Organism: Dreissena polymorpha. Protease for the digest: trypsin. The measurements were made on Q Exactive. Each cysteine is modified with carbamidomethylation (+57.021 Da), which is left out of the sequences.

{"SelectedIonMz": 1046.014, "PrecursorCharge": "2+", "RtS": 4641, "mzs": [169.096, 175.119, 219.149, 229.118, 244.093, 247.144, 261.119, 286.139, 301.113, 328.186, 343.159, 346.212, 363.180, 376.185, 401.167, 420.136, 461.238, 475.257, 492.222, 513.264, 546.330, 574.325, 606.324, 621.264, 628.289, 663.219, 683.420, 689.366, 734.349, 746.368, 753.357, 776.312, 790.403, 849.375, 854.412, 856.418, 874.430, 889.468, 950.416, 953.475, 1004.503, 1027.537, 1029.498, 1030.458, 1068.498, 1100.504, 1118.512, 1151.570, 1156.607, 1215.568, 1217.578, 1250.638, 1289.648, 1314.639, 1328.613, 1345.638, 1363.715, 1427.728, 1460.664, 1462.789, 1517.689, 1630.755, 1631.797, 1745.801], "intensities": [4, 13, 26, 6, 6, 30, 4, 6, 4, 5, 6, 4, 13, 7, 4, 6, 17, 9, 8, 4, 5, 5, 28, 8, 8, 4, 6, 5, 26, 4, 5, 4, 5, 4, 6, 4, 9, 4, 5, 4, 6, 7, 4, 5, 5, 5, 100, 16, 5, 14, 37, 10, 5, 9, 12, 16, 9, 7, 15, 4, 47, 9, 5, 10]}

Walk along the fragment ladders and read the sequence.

Given a precursor m/z of 1046.014 and a charge of 2+, the neutral mass equals 2090.013 Da.

Start at 19.018 (water plus a proton) and follow the y series from the C-terminus:
y1 175.119: +156.101 = R
y3 363.180: +188.061 = tentatively G + M, or S + T, order unknown
y4 492.222: +129.042 = E
y5 621.264: +129.042 = E
y6 734.349: +113.085 = L/I
y7 849.375: +115.026 = D
y8 950.416: +101.041 = T
y10 1118.512: +168.096 = tentatively A + P, order unknown
y11 1217.578: +99.066 = V
y12 1345.638: +128.060 = Q
y13 1460.664: +115.026 = D
y14 1517.689: +57.025 = G
y16 1745.801: +228.112 = tentatively D + L/I, or E + V, or M + P, order unknown
The gap from the last y ion to the whole peptide (MH+) is 345.22, which corresponds to residues not identified by this step

The b ions, taken from the N-terminus, build up from a proton (1.007):
b2 247.144: +246.137 = tentatively F + V, order unknown
b3 346.212: +99.068 = V
b4 461.238: +115.026 = D
b5 574.325: +113.087 = L/I
b7 746.368: +172.043 = tentatively D + G, order unknown
b8 874.430: +128.062 = Q

Together the steps give [246.137 Da]VDLGDQV[168.096 Da]TDLEE[188.061 Da]R, with each open stretch written as its mass. Each L may be isoleucine.

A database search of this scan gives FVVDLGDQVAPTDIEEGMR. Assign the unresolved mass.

- FV: calculated 246.137, observed 246.137
- AP: calculated 168.090, observed 168.096
- GM: calculated 188.062, observed 188.061
Its calculated mass is 2089.999 Da, and the precursor gives 2090.013.

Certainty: high
Explained peaks:
mz,ion
169.096,internal-AP
175.119,y1
219.149,a2
229.118,internal-DL
244.093,internal-DQ
247.144,b2
286.139,internal-DLG
301.113,internal-GDQ
328.186,internal-VDL
343.159,internal-DQV
346.212,b3
363.180,y3
401.167,internal-DLGD
461.238,b4
492.222,y4
546.330,a5
574.325,b5
621.264,y5
734.349,y6
746.368,b7
849.375,y7
856.418,b8-H2O
874.430,b8
950.416,y8
1100.504,y10-H2O
1118.512,y10
1217.578,y11
1328.613,y12-NH3
1345.638,y12
1460.664,y13
1517.689,y14
1745.801,y16